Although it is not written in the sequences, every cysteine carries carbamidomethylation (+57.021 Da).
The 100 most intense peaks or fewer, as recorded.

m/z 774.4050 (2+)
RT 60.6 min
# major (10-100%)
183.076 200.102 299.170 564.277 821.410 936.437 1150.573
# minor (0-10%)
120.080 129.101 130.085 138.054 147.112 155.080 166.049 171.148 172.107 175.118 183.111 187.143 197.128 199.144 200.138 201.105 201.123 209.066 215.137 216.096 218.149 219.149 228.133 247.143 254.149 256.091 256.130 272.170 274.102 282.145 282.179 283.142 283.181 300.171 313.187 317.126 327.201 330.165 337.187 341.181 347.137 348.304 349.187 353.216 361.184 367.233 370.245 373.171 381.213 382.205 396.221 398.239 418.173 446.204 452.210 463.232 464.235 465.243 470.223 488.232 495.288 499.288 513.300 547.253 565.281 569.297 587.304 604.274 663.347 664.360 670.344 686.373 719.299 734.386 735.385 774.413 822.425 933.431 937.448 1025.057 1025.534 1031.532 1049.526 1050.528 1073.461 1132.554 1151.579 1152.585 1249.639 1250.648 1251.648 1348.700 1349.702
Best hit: AQVVTLDSAVTNMAK 99%
Monoisotopic mass: 1546.8025 Da
Precursor error: -4.5 ppm
Cleavages seen: 13 of 14
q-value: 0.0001
Species: Nitrospira moscoviensis
Stretches of unproven order: A1-Q2
Ions assigned: 147.112 y1, 218.149 y2, 349.187 y3, 463.232 y4, 564.277 y5, 663.347 y6, 734.386 y7, 821.410 y8, 936.437 y9, 1049.526 y10, 1150.573 y11, 1249.639 y12, 1348.700 y13, 200.102 b2, 299.170 b3, 398.239 b4, 499.288 b5, 129.101 y1-H2O, 130.085 y1-NH3, 200.138 y2-H2O, 201.123 y2-NH3, 446.204 y4-NH3, 547.253 y5-NH3, 1132.554 y11-H2O, 183.076 b2-NH3, 282.145 b3-NH3, 381.213 b4-NH3, 172.107 a2, 370.245 a4, 171.148 int(VV-CO), 187.143 int(TL-CO), 197.128 int(TL-H2O), 199.144 int(VV), 215.137 int(TL), 216.096 int(TN), 228.133 int(QV), 256.091 int(DSA-H2O), 274.102 int(DSA), 317.126 int(NMA), 327.201 int(QVV), 330.165 int(TLD), 347.137 int(TNM), 373.171 int(DSAV), 418.173 int(TNMA), 201.105 b2 isotope, 300.171 b3 isotope, 464.235 y4 isotope, 565.281 y5 isotope, 735.385 y7 isotope, 937.448 y9 isotope, 1050.528 y10 isotope, 1151.579 y11 isotope, 1152.585 y11 2nd isotope, 1250.648 y12 isotope, 1251.648 y12 2nd isotope, 1349.702 y13 isotope

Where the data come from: Material from Nitrospira moscoviensis was analysed. Recorded for this sample: run type: fraction series; strain: M-1; genome: NZ_CP011801.1; material: cells; medium: NOB mineral salts medium with nitrite; setting: membrane bioreactor, steady state; extract: soluble protein fraction, high pH reversed-phase fractionated; fraction: high pH fraction 4. Digested with trypsin. Acquired on Q Exactive.